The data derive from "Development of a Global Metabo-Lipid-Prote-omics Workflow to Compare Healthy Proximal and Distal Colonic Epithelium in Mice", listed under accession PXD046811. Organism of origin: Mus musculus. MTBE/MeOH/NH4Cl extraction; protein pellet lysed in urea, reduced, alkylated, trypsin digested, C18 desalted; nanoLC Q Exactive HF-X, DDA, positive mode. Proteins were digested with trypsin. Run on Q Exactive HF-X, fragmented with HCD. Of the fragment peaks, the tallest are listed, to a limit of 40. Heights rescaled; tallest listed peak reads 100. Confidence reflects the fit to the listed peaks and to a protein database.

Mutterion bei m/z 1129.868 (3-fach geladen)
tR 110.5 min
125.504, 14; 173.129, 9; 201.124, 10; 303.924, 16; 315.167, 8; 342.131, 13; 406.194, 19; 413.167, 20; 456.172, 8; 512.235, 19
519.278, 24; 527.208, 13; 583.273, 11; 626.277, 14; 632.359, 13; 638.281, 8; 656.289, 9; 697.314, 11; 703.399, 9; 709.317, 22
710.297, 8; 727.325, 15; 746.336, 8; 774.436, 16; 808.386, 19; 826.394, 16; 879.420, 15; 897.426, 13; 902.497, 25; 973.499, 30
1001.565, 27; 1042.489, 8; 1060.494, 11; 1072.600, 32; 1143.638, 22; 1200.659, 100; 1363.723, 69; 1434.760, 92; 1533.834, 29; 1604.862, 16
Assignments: none
Interpretation: TRYELQEFLQDTC[+57.0215]VEFLENHITTQNMK
Estimated probability: 60%
Alternatives: none of these (confidence 40%)
Neutral mass: 3386.582 Da